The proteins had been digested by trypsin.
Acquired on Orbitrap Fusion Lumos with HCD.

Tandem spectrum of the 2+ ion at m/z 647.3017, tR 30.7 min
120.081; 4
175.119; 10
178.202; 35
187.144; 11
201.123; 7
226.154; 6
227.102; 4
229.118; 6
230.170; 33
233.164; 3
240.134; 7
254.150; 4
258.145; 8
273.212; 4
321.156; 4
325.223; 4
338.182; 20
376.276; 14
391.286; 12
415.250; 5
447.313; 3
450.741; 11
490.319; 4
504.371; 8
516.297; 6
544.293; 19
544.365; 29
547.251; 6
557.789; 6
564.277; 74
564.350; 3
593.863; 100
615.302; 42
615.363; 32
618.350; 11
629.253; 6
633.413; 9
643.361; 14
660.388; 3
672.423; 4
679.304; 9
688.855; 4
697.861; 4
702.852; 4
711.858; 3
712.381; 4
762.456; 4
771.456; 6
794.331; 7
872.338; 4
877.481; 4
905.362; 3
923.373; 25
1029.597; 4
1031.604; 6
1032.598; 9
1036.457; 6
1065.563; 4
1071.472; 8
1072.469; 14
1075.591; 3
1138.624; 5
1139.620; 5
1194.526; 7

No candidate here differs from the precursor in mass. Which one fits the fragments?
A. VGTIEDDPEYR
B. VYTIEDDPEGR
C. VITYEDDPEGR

A, which is VGTIEDDPEYR.

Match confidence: secure, 99%
Labelled peaks: 175.119: y1, 338.182: y2, 564.277: y4, 679.304: y5, 794.331: y6, 923.373: y7, 1036.457: y8, 1194.526: y10, 258.145: b3, 615.302: b6, 321.156: y2-NH3, 547.251: y4-NH3, 905.362: y7-H2O, 240.134: b3-H2O